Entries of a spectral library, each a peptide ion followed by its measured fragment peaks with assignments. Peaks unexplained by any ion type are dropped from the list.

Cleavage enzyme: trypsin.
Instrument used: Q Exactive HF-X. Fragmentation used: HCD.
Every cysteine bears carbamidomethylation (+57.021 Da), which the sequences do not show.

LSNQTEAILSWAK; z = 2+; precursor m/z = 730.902
129.104 30 y_1-18
147.115 36 y_1
173.130 24 a_2
201.126 38 b_2
218.153 36 y_2
404.235 38 y_3
443.228 19 b_4
491.268 66 y_4
604.353 56 y_5
717.443 29 y_6
788.478 51 y_7
917.519 68 y_8
1018.569 100 y_9
1146.625 21 y_10
Assignment confidence: 0.99

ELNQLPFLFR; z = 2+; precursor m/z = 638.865
120.083 10 imm(F)
175.122 8 y_1
215.142 19 a_2
225.127 9 b_2-18
243.112 18 int. NQ
243.138 6 b_2
322.193 4 y_2
339.171 16 b_3-18
356.197 15 int. LNQ
435.279 4 y_3
467.230 14 b_4-18
485.242 5 b_4
582.346 4 y_4
679.402 100 y_5
792.488 23 y_6
920.547 9 y_7
1034.592 13 y_8
Assignment confidence: 0.99

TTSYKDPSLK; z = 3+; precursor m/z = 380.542
129.104 97 y_1-18
130.088 83 y_1-17
136.078 74 imm(Y)
147.115 46 y_1
175.107 38 a_2
185.094 15 b_2-18
203.105 20 b_2
222.647 15 y_4(2+)
260.200 15 y_2
347.234 12 y_3
425.744 12 y_7(2+)
444.287 100 y_4
469.261 24 y_8(2+)
494.229 28 int. SYKD
519.787 17 y_9(2+)
559.321 18 y_5
687.417 27 y_6
Assignment confidence: 0.99

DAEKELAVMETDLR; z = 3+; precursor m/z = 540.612
102.057 14 imm(E)
104.055 53 imm(M)
175.121 23 y_1
288.207 100 y_2
504.284 48 y_4
633.329 78 y_5
686.341 16 b_6
757.382 57 b_7
764.370 74 y_6
856.453 29 b_8
Assignment confidence: 0.99

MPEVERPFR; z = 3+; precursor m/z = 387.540
104.055 37 imm(M)
120.083 27 imm(F)
158.094 7 y_1-17
175.121 79 y_1
343.858 28 y_8(3+)
402.235 18 y_6(2+)
466.757 26 y_7(2+)
515.284 100 y_8(2+)
Assignment confidence: 0.99

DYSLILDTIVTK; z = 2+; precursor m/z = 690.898
129.104 9 y_1-18
136.077 14 imm(Y)
147.115 10 y_1
173.131 12 int. SL-28
187.147 27 int. TI-28
199.183 9 int. LI-28
201.126 13 int. SL
215.142 7 int. TI
227.178 7 int. LI
248.166 16 y_2
251.106 100 a_2
279.101 42 b_2
314.212 8 int. SLI
330.170 8 int. LDT
347.233 16 y_3
348.123 70 b_3-18
366.134 40 b_3
429.240 8 int. DTIV
443.256 10 int. ILDT
461.209 35 b_4-18
479.218 12 b_4
561.369 16 y_5
676.396 27 y_6
789.482 66 y_7
902.568 46 y_8
1015.653 13 y_9
1102.684 22 y_10
Assignment confidence: 0.99